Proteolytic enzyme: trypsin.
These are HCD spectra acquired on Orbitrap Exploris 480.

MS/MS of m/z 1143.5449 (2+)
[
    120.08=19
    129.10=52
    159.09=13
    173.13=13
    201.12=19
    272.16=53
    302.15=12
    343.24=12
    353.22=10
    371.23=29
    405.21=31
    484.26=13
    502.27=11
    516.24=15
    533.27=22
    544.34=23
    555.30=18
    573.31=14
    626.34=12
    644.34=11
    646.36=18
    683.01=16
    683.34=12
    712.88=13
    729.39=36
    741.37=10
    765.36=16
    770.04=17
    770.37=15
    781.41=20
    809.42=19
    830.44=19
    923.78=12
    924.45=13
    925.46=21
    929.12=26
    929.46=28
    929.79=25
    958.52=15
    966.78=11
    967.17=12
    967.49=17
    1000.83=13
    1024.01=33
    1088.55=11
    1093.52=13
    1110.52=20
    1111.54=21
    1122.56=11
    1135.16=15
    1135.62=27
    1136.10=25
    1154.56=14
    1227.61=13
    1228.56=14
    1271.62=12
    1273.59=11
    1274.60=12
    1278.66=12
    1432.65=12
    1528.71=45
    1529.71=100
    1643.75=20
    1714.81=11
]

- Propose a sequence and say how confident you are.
  SIAVMAANPGTYWDYIQGGSGK
Certainty: 99%
Other candidates: none in contention

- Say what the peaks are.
  y1-H2O 129.10; immonium W 159.09; a2 173.13; b2 201.12; b3 272.16; internal AVM 302.15; b4-H2O 353.22; b4 371.23; y5 405.21; b5-H2O 484.26; b5 502.27; y6-NH3 516.24; y6 533.27; b6-H2O 555.30; b6 573.31; b7-H2O 626.34; b7 644.34; y7 646.36; b8-NH3 741.37; y8 809.42; y9 924.45; y10 1110.52; y11 1273.59; y11 iso1 1274.60; y14 1528.71